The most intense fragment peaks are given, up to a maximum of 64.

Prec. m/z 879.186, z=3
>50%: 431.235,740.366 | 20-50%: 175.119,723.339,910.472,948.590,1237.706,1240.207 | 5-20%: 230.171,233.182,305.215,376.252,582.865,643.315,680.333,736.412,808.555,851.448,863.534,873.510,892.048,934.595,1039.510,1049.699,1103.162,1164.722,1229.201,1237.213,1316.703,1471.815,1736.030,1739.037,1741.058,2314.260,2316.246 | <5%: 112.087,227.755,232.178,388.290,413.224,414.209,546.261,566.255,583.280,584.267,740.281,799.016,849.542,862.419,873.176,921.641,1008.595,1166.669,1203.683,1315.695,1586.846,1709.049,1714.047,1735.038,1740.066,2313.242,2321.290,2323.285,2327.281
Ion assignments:
175.119,y1 +R
431.235,y3 +QQ
546.261,y4 +D
643.315,y5 +P
740.366,y6 +P
910.472,y8 +GI
1039.510,y9 +E
1471.815,y10 +K(+304.21)
736.412,y10(2+)
1586.846,y11 +D
376.252,b1 +(+304.21)-A
808.555,b2 +K(+304.21)
921.641,b3 +I
1049.699,b4 +Q
1164.722,b5 +D
582.865,b5(2+)
799.016,b6(2+) +K(+304.21)
863.534,b7(2+) +E
892.048,b8(2+) +G
948.590,b9(2+) +I
1103.162,b12(2+) +PPD
413.224,y3-H2O
414.209,y3-NH3
723.339,y6-NH3
1709.049,b7-NH3
873.176,parent-H2O(3+)
873.510,parent-NH3(3+)
566.255,internal PPDQQ
112.087,imm. R-NH3
305.215,cleaved tag
Proposed peptide: (+304.21)-AK(+304.21)IQDK(+304.21)EGIPPDQQR
Assignment confidence: 0.99
Competing matches: n/a
Mods: a TMTpro tag on the N-terminus, a TMTpro tag on K2 and a TMTpro tag on K6 | Molecular formula: C97[13C]21H198N26[15N]6O34 | Matched intensity: 63% | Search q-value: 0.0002 | Precursor neutral mass: 2634.536 Da | Stretches of unproven order: none

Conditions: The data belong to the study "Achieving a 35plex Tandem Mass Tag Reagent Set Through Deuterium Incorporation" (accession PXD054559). Taxon: Homo sapiens. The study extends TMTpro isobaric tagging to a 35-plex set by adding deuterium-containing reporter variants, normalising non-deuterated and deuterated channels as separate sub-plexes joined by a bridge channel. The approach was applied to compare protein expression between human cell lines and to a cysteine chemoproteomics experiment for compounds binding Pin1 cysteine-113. The sample: material: cells. Proteolysis was carried out with trypsin. The fragmentation method was HCD.